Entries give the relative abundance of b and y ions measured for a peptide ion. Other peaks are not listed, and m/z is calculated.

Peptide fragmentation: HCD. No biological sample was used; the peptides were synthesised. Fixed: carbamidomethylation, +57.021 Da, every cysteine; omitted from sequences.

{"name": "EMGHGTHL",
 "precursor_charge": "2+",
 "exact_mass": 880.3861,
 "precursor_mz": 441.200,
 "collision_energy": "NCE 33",
 "mzs": [132.1019, 261.0904, 269.1608, 282.6481, 311.1588, 318.1118, 370.2085, 375.6530, 376.6790, 427.2299, 455.1707, 512.1922, 564.2889, 613.2399, 621.3104, 750.2988, 752.3508],
 "intensities": [24, 7, 88, 74, 59, 5, 18, 31, 27, 95, 11, 7, 26, 9, 100, 10, 12],
 "label": ["y1", "b2", "y2", "y5++", "y6++", "b3", "y3", "b7++", "y7++", "y4", "b4", "b5", "y5", "b6", "y6", "b7", "y7"]}

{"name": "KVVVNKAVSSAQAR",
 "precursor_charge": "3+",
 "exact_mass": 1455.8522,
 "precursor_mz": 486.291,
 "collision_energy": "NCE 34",
 "mzs": [175.1190, 228.1707, 246.1561, 327.2391, 370.2449, 374.2146, 419.7791, 426.3075, 445.2518, 459.2618, 516.2833, 532.2838, 540.3504, 565.8174, 615.3517, 619.3158, 664.8859, 668.4454, 718.3842, 739.4825, 789.4213, 917.5163, 1031.5592, 1130.6277],
 "intensities": [10, 9, 4, 9, 10, 7, 2, 7, 14, 11, 15, 30, 5, 11, 27, 100, 14, 5, 58, 4, 42, 6, 7, 2],
 "label": ["y1", "b2", "y2", "b3", "b7++", "y3", "b8++", "b4", "y4", "y9++", "y10++", "y5", "b5", "y11++", "y12++", "y6", "y13++", "b6", "y7", "b7", "y8", "y9", "y10", "y11"]}

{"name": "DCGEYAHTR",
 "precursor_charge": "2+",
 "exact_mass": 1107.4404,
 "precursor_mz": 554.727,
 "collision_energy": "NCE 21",
 "mzs": [276.0649, 276.1666, 333.0863, 413.2256, 417.1987, 462.1289, 484.2627, 497.2140, 625.1923, 647.3260, 696.2294, 776.3686, 833.3900],
 "intensities": [37, 15, 11, 14, 16, 27, 28, 100, 11, 41, 11, 16, 73],
 "label": ["b2", "y2", "b3", "y3", "y7++", "b4", "y4", "y8++", "b5", "y5", "b6", "y6", "y7"]}

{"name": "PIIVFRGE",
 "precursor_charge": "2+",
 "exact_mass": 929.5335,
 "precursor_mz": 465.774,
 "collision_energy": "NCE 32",
 "mzs": [211.1441, 324.2282, 361.1830, 508.2514, 607.3198, 720.4039, 833.4880],
 "intensities": [27, 4, 1, 13, 40, 100, 29],
 "label": ["b2", "b3", "y3", "y4", "y5", "y6", "y7"]}

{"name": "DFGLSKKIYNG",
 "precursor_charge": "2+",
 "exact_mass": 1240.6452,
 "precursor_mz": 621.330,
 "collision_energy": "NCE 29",
 "mzs": [190.0822, 263.1026, 320.1241, 353.1456, 433.2082, 445.2607, 461.7715, 466.2296, 490.2822, 520.2402, 526.7924, 563.8164, 583.8138, 594.3246, 722.4196, 776.4301, 809.4516, 889.5142, 922.5356, 979.5571, 1052.5775],
 "intensities": [31, 46, 100, 18, 14, 2, 14, 2, 80, 7, 14, 93, 12, 15, 15, 11, 61, 20, 9, 33, 19],
 "label": ["y2", "b2", "b3", "y3", "b4", "b8++", "y8++", "y4", "y9++", "b5", "b9++", "y10++", "b10++", "y5", "y6", "b7", "y7", "b8", "y8", "y9", "b9"]}

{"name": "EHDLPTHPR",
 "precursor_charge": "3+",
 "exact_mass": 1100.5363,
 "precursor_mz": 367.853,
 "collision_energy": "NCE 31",
 "mzs": [175.1190, 205.1190, 255.6428, 267.1088, 272.1717, 304.1692, 360.7112, 382.1357, 409.2306, 418.2247, 486.7541, 495.2198, 510.2783, 607.3311, 720.4152, 835.4421],
 "intensities": [29, 14, 2, 12, 100, 33, 3, 15, 33, 1, 1, 13, 22, 33, 2, 2],
 "label": ["y1", "y3++", "y4++", "b2", "y2", "y5++", "y6++", "b3", "y3", "y7++", "y8++", "b4", "y4", "y5", "y6", "y7"]}